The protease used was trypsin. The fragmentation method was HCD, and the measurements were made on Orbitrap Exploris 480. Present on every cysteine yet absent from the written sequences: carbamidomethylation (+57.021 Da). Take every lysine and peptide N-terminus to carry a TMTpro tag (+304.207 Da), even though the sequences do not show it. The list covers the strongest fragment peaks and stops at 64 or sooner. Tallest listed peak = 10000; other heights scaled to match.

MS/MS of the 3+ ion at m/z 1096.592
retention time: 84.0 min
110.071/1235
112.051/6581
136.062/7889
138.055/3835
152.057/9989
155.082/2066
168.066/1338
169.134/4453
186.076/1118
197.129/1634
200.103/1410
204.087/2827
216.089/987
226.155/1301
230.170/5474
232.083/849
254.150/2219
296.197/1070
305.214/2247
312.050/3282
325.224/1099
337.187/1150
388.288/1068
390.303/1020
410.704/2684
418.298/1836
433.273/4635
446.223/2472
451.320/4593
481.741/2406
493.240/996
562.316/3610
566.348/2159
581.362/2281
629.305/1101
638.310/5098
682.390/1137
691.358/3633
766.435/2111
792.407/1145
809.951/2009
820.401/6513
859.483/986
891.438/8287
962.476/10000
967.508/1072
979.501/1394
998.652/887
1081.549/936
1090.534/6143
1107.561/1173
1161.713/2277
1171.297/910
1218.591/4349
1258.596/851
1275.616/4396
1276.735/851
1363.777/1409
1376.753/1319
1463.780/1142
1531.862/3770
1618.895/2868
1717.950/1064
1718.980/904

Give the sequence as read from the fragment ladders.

Precursor m/z 1096.592, charge 3+, neutral mass 3286.754 Da.

For the y series, read from the C-terminus and start from water plus a proton (19.018):
y1 451.320: +432.302 = K(+304.21)
y2 566.348: +115.028 = D
y3 998.652: +432.304 = K(+304.21)
y4 1161.713: +163.061 = Y
y5 1276.735: +115.022 = D
y6 1363.777: +87.042 = S
y8 1531.862: +168.085 = maybe A + P; order not shown
y9 1618.895: +87.033 = S
y10 1717.950: +99.055 = V
Going from the last y ion to the whole peptide (MH+): 1569.81 = unidentified residues

Reading the b ions from the N-terminus, with a proton (1.007) as the start:
b1 433.273: +432.266 = Q with the terminal +304.21
b2 562.316: +129.043 = E
b3 691.358: +129.042 = E
b4 820.401: +129.043 = E
b5 891.438: +71.037 = A
b6 962.476: +71.038 = A
b7 1090.534: +128.058 = Q
b8 1218.591: +128.057 = Q
b9 1275.616: +57.025 = G

Joining the ladders at b 1275.616 and y 1717.950: 295.20 = unidentified residues

From these steps alone: QEEEAAQQG{295.20}VS{168.085}SDYKDK.

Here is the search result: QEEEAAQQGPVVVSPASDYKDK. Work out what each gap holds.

- PVV: calculated 295.190, observed 295.20
- PA: calculated 168.090, observed 168.085
Total: 3286.750 Da calculated, 3286.754 Da from the precursor.

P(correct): 0.99
Peak annotations:
* 451.32 = y1
* 566.35 = y2
* 998.65 = y3
* 1161.71 = y4
* 581.36 = y4(2+)
* 1276.74 = y5
* 1363.78 = y6
* 682.39 = y6(2+)
* 1531.86 = y8
* 766.44 = y8(2+)
* 1618.90 = y9
* 809.95 = y9(2+)
* 1717.95 = y10
* 859.48 = y10(2+)
* 433.27 = b1
* 562.32 = b2
* 691.36 = b3
* 820.40 = b4
* 891.44 = b5
* 962.48 = b6
* 1090.53 = b7
* 1218.59 = b8
* 1275.62 = b9
* 1258.60 = b9-NH3
* 792.41 = a4
* 155.08 = int GP
* 169.13 = int PV-CO
* 197.13 = int PV
* 200.10 = int AQ
* 254.15 = int GPV
* 296.20 = int PVV
* 305.21 = intact tag